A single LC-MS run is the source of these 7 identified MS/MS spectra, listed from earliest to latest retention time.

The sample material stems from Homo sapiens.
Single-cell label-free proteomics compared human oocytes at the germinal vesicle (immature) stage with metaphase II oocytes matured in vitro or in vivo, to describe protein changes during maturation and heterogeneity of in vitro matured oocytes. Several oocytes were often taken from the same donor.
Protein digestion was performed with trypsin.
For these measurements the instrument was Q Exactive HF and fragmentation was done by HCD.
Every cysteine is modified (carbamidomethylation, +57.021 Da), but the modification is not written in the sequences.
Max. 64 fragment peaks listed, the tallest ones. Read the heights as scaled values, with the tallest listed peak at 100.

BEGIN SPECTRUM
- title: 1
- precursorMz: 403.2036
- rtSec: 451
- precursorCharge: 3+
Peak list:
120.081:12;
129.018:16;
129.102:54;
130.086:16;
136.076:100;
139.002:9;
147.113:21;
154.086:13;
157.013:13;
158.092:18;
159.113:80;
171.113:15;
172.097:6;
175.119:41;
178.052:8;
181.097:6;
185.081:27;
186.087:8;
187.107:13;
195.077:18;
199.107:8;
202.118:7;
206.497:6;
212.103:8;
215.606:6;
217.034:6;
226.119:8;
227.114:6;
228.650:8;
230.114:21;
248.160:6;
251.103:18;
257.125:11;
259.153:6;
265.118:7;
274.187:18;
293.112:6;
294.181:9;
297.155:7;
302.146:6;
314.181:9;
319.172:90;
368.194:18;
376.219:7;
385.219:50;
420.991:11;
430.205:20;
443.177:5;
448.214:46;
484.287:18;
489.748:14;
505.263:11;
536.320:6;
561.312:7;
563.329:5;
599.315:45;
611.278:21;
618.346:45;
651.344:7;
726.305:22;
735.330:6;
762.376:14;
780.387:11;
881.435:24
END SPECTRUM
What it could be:
* TQPTEDNKFK (probable, 90%)
Observed mass: 1206.589 Da
Order not fixed by the main ion series: T1-Q2, N7-K8
Ion assignments: 120.081 is imm(F), 129.102 is y(1)-H2O+, 130.086 is y(1)-NH3+, 147.113 is y(1)+, 202.118 is a(2)+, 212.103 is b(2)-H2O+, 230.114 is b(2)+, 294.181 is y(2)+, 489.748 is y(8)++, 536.320 is y(4)+, 651.344 is y(5)+, 762.376 is y(6)-H2O+, 780.387 is y(6)+, 881.435 is y(7)+

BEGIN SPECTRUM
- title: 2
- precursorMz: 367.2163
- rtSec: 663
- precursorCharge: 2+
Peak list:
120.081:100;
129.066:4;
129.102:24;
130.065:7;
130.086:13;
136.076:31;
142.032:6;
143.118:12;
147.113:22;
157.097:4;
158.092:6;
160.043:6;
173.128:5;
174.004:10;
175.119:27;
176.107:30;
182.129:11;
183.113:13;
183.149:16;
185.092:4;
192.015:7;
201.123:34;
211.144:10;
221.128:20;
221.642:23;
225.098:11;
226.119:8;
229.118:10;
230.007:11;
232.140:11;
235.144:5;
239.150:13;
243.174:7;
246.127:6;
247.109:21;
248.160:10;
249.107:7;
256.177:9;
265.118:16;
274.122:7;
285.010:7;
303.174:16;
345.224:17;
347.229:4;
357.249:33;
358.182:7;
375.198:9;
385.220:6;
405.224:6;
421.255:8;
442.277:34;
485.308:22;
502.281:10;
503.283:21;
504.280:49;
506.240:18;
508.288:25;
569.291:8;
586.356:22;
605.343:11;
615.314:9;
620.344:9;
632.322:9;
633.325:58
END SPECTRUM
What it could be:
* FTGAPLK (probable, 95%)
Observed mass: 732.418 Da
Order not fixed by the main ion series: G3-A4, P5-L6
Ion assignments: 120.081 is imm(F), 129.102 is y(1)-H2O+, 130.086 is y(1)-NH3+, 147.113 is y(1)+, 221.128 is a(2)+, 226.119 is int GAP, 243.174 is y(2)-NH3+, 357.249 is y(3)+, 485.308 is y(5)+, 586.356 is y(6)+

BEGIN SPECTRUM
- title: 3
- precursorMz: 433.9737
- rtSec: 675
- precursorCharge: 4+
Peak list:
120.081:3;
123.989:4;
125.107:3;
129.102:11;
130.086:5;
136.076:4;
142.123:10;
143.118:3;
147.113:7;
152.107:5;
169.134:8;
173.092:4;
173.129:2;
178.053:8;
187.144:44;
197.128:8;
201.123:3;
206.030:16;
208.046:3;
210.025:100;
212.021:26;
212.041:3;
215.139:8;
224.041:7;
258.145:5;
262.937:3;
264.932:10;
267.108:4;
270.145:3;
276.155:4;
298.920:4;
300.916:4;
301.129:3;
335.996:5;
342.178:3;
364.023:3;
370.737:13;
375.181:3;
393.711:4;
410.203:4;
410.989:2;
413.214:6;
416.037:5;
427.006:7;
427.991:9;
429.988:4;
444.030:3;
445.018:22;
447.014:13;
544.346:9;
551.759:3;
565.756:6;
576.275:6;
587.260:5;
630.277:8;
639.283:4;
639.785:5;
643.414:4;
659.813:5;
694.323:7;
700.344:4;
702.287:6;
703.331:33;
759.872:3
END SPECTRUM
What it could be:
* LTLSMRPDDKYHEK (confident, 99%)
Observed mass: 1731.866 Da
Order not fixed by the main ion series: L1-T2, M5-D8, D9-K10
Ion assignments: 129.102 is y(1)-H2O+, 130.086 is y(1)-NH3+, 136.076 is imm(Y), 147.113 is y(1)+, 187.144 is a(2)+, 197.128 is b(2)-H2O+, 215.139 is b(2)+, 258.145 is y(2)-H2O+, 276.155 is y(2)+, 375.181 is int SMR, 410.203 is y(6)++, 413.214 is y(3)+, 576.275 is y(4)+, 659.813 is y(10)++, 694.323 is y(11)-H2O++, 703.331 is y(11)++, 759.872 is y(12)++

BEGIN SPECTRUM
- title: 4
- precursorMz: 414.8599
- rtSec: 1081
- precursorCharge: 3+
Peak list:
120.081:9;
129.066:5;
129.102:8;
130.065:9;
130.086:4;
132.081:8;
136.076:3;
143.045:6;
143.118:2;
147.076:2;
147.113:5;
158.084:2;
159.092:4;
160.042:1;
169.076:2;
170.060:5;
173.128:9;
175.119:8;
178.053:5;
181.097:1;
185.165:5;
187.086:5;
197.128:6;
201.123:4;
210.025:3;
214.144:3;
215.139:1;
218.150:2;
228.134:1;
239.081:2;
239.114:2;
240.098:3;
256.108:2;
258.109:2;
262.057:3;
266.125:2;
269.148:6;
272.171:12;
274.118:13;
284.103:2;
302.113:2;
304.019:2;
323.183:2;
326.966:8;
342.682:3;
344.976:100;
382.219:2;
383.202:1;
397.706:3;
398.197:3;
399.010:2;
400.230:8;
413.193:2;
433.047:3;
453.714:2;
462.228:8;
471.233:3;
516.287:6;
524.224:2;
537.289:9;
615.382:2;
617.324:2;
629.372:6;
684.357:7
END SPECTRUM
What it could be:
* DWEQFHQPR (confident, 99%)
Observed mass: 1241.558 Da
Order not fixed by the main ion series: D1-W2, E3-Q4
Ion assignments: 120.081 is imm(F), 159.092 is imm(W), 175.119 is y(1)+, 269.148 is y(4)++, 272.171 is y(2)+, 274.118 is a(2)+, 284.103 is b(2)-H2O+, 302.113 is b(2)+, 342.682 is y(5)++, 382.219 is y(3)-H2O+, 383.202 is y(3)-NH3+, 398.197 is y(6)-NH3++, 400.230 is y(3)+, 413.193 is int QFH, 462.228 is y(7)-H2O++, 471.233 is y(7)++, 537.289 is y(4)+, 684.357 is y(5)+

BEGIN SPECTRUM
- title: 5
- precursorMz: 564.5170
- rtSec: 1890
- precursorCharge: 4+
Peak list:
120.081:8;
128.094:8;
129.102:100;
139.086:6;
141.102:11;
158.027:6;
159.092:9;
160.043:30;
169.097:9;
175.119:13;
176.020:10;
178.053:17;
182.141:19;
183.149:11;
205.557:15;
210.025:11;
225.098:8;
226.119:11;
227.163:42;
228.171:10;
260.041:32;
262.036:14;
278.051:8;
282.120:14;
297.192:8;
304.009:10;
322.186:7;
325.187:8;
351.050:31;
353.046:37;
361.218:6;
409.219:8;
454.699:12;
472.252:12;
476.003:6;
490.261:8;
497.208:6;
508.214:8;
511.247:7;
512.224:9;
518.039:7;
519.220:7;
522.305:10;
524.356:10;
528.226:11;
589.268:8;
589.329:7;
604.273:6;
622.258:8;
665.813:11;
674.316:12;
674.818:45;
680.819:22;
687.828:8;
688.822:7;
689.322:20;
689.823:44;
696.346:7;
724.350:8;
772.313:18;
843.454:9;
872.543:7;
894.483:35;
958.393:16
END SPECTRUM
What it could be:
* HSGPENNQCSLHPFQISFR (probable, 90%)
Observed mass: 2254.039 Da
Order not fixed by the main ion series: H1-S2, P4-E5, N7-Q8, C9-H12, P13-Q15
Ion assignments: 120.081 is imm(F), 175.119 is y(1)+, 225.098 is b(2)+, 282.120 is b(3)+, 322.186 is y(2)+, 409.219 is y(3)+, 508.214 is b(5)+, 522.305 is y(4)+, 622.258 is b(6)+, 687.828 is y(11)-NH3++, 696.346 is y(11)++, 894.483 is y(7)+

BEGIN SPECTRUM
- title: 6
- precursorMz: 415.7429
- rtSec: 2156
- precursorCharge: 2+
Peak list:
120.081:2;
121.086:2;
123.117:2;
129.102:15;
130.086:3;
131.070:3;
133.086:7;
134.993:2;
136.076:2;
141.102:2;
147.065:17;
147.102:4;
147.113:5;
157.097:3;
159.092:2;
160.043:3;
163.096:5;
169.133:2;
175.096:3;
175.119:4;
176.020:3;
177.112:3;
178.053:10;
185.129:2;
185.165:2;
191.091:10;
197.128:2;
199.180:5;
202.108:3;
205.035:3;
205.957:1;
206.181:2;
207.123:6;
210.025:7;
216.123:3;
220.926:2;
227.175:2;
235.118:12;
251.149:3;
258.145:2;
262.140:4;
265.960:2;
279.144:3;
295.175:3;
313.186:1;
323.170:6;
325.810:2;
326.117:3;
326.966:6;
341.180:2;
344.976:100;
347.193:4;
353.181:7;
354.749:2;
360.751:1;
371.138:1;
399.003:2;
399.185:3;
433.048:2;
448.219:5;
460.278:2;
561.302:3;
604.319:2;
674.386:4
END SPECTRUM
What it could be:
* GVLLWDK (probable, 90%)
Observed mass: 829.471 Da
Order not fixed by the main ion series: G1-V2
Ion assignments: 129.102 is a(2)+, 130.086 is y(1)-NH3+, 147.113 is y(1)+, 157.097 is b(2)+, 159.092 is imm(W), 262.140 is y(2)+, 448.219 is y(3)+, 561.302 is y(4)+, 674.386 is y(5)+

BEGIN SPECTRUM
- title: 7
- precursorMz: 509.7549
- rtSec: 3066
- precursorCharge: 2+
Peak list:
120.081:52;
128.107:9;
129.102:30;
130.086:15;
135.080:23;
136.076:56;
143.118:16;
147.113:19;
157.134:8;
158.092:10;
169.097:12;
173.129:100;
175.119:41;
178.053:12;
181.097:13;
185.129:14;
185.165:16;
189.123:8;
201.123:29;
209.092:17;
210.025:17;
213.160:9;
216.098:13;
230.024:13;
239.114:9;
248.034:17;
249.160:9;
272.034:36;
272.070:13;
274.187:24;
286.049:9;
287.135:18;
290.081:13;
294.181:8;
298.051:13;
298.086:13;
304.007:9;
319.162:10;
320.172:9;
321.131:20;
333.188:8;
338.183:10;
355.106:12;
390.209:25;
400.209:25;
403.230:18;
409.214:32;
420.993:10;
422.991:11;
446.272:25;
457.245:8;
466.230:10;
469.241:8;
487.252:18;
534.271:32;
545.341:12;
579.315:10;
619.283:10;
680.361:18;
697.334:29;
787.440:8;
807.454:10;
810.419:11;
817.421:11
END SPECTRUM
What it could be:
* [-17.0265]-QPIYMEVR (confident, 99%)
Observed mass: 1017.495 Da
Order not fixed by the main ion series: Q1-P2
Ion assignments: 136.076 is imm(Y), 158.092 is y(1)-NH3+, 175.119 is y(1)+, 181.097 is a(2)+, 209.092 is b(2)+, 274.187 is y(2)+, 294.181 is a(3)+, 403.230 is y(3)+, 534.271 is y(4)+, 697.334 is y(5)+, 810.419 is y(6)+
Probably mixed in: SLHTLFGDK, 2+, precursor 509.27. Ions: 147.113 is y(1)+, 201.123 is b(2)+, 319.162 is y(3)+, 338.183 is b(3)+, 466.230 is y(4)+, 579.315 is y(5)+, 680.361 is y(6)+, 817.421 is y(7)+